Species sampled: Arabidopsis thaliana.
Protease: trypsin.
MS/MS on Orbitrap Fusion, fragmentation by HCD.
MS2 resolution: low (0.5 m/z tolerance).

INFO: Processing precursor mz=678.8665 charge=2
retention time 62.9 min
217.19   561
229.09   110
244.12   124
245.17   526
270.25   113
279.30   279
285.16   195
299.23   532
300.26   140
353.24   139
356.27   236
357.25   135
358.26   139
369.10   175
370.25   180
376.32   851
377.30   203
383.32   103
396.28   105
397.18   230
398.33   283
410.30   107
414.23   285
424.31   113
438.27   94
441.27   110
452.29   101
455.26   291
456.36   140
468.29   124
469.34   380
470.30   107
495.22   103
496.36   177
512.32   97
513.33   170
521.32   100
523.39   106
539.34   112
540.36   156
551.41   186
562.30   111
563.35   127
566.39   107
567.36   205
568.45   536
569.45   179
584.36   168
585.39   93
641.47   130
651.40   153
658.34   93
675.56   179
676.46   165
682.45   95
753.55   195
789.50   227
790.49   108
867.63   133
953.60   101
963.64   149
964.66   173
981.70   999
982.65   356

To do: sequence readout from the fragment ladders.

The uncharged mass of the precursor at m/z 678.8665 (2+) is 1355.718 Da.

y series | from C-terminus | start H2O + H+ (19.018):
y2 279.30: +260.28 = possibly E + M, or F + L/I, or L/I + M(+15.99), or P + Y
y3 376.32: +97.02 = P
y 675.56: +299.24 = possibly L/I + W
y 789.50: +113.94 = possibly N, or G + G
What remains between the final y ion and the whole peptide (MH+)? 567.23 = an unassigned stretch

b ions, from the N-terminus, starting at a proton (1.007):
b 299.23: +298.22 = an unassigned stretch
b 398.33: +99.10 = V
b 469.34: +71.01 = A
b 568.45: +99.11 = V
b 682.45: +114.00 = possibly N, or G + G
b 753.55: +71.10 = A
b 867.63: +114.08 = possibly N, or G + G
b 981.70: +114.07 = N
From the final b ion to the full peptide (MH+, water subtracted): 357.02 = an unassigned stretch

From these steps alone: (298.22 Da)VAV(114.00 Da)A(114.08 Da)NP(260.28 Da).

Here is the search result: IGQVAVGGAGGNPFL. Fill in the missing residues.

- IGQ: calculated 298.164, observed 298.22
- GG: calculated 114.043, observed 114.00
- GG: calculated 114.043, observed 114.08
- FL: calculated 260.152, observed 260.28
The whole peptide comes to 1355.720 Da, against 1355.718 measured.

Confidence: near certain
Fragment assignments:
m/z 279.30: y2+
m/z 376.32: y3+
m/z 675.56: y7+
m/z 789.50: y9+
m/z 299.23: b3+
m/z 398.33: b4+
m/z 469.34: b5+
m/z 568.45: b6+
m/z 682.45: b8+
m/z 753.55: b9+
m/z 867.63: b11+
m/z 981.70: b12+
m/z 452.29: b5-NH3+
m/z 551.41: b6-NH3+
m/z 963.64: b12-H2O+
m/z 370.25: a4+
m/z 377.30: y3+ iso1
m/z 470.30: b5+ iso1
m/z 569.45: b6+ iso1
m/z 790.49: y9+ iso1
m/z 982.65: b12+ iso1